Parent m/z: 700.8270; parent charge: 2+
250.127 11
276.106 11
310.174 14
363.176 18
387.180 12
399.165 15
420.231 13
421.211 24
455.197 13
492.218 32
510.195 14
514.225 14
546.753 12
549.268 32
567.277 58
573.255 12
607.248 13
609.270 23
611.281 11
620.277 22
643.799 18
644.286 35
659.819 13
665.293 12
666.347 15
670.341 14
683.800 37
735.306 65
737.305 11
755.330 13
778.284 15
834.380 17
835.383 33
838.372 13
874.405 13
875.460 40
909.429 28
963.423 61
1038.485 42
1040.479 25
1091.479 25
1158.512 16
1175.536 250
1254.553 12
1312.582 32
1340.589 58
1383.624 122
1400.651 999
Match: (+26.02)-AQHEDQVEQYK
Confidence in the match: favoured
Lower-ranked matches: none
Matched peaks: 310.174 [y2], 363.176 [b3], 421.211 [y3-NH3], 492.218 [b4], 510.195 [QHED internal], 549.268 [y4-H2O], 567.277 [y4], 607.248 [b5], 643.799 [y10-NH3(2+)], 666.347 [y5], 735.306 [b6], 834.380 [b7], 909.429 [y7], 963.423 [b8], 1038.485 [y8], 1091.479 [b9], 1158.512 [y9-NH3], 1175.536 [y9], 1254.553 [b10], 1400.651 [p]

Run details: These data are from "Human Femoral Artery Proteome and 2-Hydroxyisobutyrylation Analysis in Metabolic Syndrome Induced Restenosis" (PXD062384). This one is from Homo sapiens. Proteins were cut into peptides with trypsin. The measurements were made on timsTOF Pro. Where isotope peaks gave a fragment's charge, it was converted to its singly charged m/z.